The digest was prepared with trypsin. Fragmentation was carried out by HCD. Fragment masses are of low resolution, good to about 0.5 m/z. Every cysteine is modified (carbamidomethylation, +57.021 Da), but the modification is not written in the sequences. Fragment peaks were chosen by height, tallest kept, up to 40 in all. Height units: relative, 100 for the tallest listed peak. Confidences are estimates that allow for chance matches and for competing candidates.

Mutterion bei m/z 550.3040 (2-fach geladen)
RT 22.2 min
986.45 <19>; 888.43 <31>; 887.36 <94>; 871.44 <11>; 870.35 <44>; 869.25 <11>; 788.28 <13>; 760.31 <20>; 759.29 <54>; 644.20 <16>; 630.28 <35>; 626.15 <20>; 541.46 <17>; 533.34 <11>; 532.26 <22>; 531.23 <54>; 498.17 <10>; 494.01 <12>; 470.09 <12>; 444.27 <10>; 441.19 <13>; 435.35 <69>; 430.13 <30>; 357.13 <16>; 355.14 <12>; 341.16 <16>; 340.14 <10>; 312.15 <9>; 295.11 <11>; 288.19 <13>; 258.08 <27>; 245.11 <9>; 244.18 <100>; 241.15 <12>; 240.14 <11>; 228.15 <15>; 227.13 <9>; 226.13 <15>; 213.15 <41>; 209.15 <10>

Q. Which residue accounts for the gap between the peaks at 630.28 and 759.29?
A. gap=129.01; residue=glutamate (E); residue mass=129.04

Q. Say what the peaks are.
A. 244.18: y2 +PK; 430.13: y4 +GE; 531.23: y5 +T; 630.28: y6 +V; 759.29: y7 +E; 887.36: y8 +Q; 444.27: y8^2; 986.45: y9 +V; 213.15: b2 +IV; 341.16: b3 +Q; 470.09: b4 +E; 226.13: y2-18; 355.14: y3-18; 870.35: y8-17; 435.35: y8-18^2; 541.46: prec-18^2; 532.26: y5+i; 760.31: y7+i; 871.44: y8-17+i; 888.43: y8+i

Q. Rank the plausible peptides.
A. IVQEVTGEPK
Confidence: very strong, 99%

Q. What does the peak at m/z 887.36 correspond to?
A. m/z 887.36 is y8: the last 8 residues (QEVTGEPK), charge 1+.